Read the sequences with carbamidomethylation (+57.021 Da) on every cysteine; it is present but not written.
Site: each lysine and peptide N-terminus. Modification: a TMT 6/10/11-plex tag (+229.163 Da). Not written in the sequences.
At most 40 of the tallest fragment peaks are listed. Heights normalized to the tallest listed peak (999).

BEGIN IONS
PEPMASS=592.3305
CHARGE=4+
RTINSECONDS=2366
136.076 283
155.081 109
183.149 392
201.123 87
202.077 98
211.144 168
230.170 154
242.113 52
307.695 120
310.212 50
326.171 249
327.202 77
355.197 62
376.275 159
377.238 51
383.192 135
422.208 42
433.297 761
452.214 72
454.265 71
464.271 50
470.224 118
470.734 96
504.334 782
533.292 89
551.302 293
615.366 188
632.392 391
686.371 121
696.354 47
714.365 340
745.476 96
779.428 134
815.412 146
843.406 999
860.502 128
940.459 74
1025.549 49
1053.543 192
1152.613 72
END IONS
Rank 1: no peptide assigned

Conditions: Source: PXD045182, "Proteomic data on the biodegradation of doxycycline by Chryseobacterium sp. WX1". Sample from Chryseobacterium sp. P567. Recorded for this sample: strain: WX1; material: cells; time: 24 h; medium: doxycycline degradation medium. Enzyme used for proteolysis: trypsin. Peptides were fragmented with HCD and the spectra were recorded on Orbitrap Exploris 480.